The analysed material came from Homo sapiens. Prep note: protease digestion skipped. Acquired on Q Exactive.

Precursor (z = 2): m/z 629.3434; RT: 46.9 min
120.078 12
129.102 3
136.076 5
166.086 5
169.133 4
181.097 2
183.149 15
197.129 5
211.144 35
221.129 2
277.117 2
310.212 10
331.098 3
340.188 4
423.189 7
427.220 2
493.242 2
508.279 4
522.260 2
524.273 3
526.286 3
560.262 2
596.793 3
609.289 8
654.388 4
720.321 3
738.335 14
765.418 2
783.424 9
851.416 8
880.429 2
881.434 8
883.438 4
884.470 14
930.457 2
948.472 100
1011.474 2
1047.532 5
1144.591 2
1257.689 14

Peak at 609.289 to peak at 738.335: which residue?
That is a gap of 129.046, so it matches glutamate (E) (residue mass 129.043).

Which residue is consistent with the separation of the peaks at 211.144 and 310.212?
The gap equals 99.068 and corresponds to valine (V), which has a residue mass of 99.068.

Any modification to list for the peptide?
Yes. Mods: oxidation on M11.

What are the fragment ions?
* 423.189 = y3
* 522.260 = y4
* 609.289 = y5
* 738.335 = y6
* 851.416 = y7
* 948.472 = y8
* 1047.532 = y9
* 524.273 = y9++
* 1144.591 = y10
* 211.144 = b2
* 310.212 = b3
* 720.321 = y6-H2O
* 884.470 = y8-CH4SO
* 930.457 = y8-H2O
* 183.149 = a2
* 169.133 = PV-CO internal
* 197.129 = PV internal
* 340.188 = PLE internal
* 427.220 = PLES internal
* 526.286 = PLESV internal

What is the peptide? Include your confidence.
1. LPVPLESVKEM[Oxidation]: high, 99%

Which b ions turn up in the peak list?
b2 and b3.

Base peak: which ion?
You are looking at y8 at m/z 948.472, which corresponds to the last 8 residues (PLESVKEM), charge 1+.

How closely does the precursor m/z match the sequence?
Using the theoretical m/z of 629.3416, one obtains an error of +2.9 ppm.